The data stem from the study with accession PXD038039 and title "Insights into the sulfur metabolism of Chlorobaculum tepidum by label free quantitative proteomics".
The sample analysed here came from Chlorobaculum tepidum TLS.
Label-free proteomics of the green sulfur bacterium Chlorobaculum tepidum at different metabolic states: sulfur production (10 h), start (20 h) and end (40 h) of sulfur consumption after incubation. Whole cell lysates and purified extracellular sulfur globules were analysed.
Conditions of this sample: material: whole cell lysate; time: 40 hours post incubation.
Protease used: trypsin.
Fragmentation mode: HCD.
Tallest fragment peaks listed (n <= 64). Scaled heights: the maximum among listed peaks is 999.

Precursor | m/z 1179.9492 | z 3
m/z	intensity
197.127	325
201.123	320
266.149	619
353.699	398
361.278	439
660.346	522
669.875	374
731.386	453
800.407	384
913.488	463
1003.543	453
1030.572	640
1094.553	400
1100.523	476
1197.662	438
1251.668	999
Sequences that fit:
1. [-17.0265]-QIGQHIASIVEDGATLQMGIGAIPDATLAALTNHK | 60%
2. anything else | 40%
Observed mass: 3536.826 Da
Ions assigned: 197.127 = a2 | 201.123 = int SI | 660.346 = b6 | 731.386 = b7 | 800.407 = b8-H2O | 913.488 = b9-H2O | 1030.572 = b10 | 1251.668 = y12